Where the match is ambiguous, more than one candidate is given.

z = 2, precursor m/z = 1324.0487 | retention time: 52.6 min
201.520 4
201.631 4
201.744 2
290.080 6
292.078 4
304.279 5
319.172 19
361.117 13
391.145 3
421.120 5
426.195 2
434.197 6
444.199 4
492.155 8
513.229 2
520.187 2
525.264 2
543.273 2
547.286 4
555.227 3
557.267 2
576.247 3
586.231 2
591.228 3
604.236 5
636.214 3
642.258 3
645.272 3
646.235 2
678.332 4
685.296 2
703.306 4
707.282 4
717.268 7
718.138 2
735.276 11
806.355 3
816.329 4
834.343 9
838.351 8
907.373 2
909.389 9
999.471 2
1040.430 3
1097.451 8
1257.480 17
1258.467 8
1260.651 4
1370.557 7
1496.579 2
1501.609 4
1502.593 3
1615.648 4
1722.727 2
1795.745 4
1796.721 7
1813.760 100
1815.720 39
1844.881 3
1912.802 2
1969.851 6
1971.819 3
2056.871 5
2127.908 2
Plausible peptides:
1. VMC[Carbamidomethyl]EASGVPTNMIC[Carbamidomethyl]GMAC[Carbamidomethyl]MLDSGR, near certain
PTMs: carbamidomethylation on C3, carbamidomethylation on C14 and carbamidomethylation on C18 | Chemical formula: C103H175N31O36S7 | Monoisotopic mass: 2646.0861 Da | Error: -1.2 ppm | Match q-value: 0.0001 | Protein match: L-lactate dehydrogenase (TGGT1_232350, A0A125YWC8) | Location: 141-164 | Stretches of unproven order: V1-C3, P9-T10, S22-R24
Peak annotations:
y16: 1813.760
y3: 319.172
y11: 1257.480
int C[Carbamidomethyl]EA: 361.117
b7: 735.276
y8: 909.389
b8: 834.343
int MC[Carbamidomethyl]EA: 492.155
y10: 1097.451
y7: 838.351
b7-H2O: 717.268
y16-NH3: 1796.721
y12: 1370.557
y4: 434.197
int C[Carbamidomethyl]E: 290.080
y18: 1969.851
y19: 2056.871
int MC[Carbamidomethyl]E: 421.120
b8-H2O: 816.329
y5: 547.286
y14: 1615.648
y13: 1501.609
int MC[Carbamidomethyl]: 292.078
y6: 678.332
y16-H2O: 1795.745
a7: 707.282
b3: 391.145
a8: 806.355
y9: 1040.430
b5: 591.228
y16^2+: 907.373
b4: 520.187
y17: 1912.802
y20: 2127.908

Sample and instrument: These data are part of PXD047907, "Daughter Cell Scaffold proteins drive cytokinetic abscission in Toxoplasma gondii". The sample under study is from Toxoplasma gondii GT1. Recorded for this sample: material: tachyzoites. Proteins were cut into peptides with trypsin. The data come from Q Exactive.